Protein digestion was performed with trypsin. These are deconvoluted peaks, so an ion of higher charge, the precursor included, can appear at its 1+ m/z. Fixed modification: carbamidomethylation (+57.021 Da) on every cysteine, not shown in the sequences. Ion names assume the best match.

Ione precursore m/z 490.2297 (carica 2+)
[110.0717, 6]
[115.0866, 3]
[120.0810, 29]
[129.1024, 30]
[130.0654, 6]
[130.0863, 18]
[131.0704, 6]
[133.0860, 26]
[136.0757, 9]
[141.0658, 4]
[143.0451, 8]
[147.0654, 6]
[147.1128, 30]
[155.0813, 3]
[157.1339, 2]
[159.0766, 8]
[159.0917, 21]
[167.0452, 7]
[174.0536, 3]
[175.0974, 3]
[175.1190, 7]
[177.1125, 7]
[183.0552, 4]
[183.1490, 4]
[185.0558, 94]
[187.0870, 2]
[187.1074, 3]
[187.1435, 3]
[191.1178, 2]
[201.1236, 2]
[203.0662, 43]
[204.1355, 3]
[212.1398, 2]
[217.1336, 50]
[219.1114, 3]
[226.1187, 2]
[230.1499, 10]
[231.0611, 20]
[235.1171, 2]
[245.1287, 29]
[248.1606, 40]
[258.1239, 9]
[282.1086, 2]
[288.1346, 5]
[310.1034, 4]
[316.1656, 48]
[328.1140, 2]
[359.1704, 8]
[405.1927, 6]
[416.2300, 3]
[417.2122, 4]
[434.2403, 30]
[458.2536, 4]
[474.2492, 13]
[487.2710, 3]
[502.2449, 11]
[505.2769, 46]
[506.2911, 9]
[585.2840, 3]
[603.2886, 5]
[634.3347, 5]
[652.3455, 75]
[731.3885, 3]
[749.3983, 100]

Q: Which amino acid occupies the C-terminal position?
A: It is lysine (K).

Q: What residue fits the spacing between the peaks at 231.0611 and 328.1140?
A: Measured gap 97.0529 versus residue mass 97.0528: a match to proline (P).

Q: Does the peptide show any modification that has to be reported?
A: No, none.

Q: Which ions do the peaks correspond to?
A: 147.1128 is y1, 248.1606 is y2, 434.2403 is y3, 505.2769 is y4, 652.3455 is y5, 749.3983 is y6, 231.0611 is b2, 328.1140 is b3, 129.1024 is y1-H2O, 130.0863 is y1-NH3, 230.1499 is y2-H2O, 416.2300 is y3-H2O, 417.2122 is y3-NH3, 487.2710 is y4-H2O, 634.3347 is y5-H2O, 731.3885 is y6-H2O, 310.1034 is b3-H2O, 203.0662 is a2, 191.1178 is internal-FA-CO, 217.1336 is internal-PF-CO, 219.1114 is internal-FA, 245.1287 is internal-PF, 258.1239 is internal-AW, 288.1346 is internal-WT, 316.1656 is internal-PFA, 359.1704 is internal-AWT, 405.1927 is internal-FAW, 502.2449 is internal-PFAW, 603.2886 is internal-PFAWT, 120.0810 is immonium F, 159.0917 is immonium W

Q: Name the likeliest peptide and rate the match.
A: DDPFAWTK 99%

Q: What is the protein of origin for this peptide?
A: SFRICE_000615 (SFRICE_000615, A0A2H1V112, Spodoptera frugiperda), residues 584 to 591; it is shared, with other genes numbering 1.

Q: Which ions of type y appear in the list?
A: y1, y2, y3, y4, y5 and y6.

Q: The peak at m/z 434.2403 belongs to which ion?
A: m/z 434.2403 is identified as y3, representing the last 3 residues (WTK), charge 1+.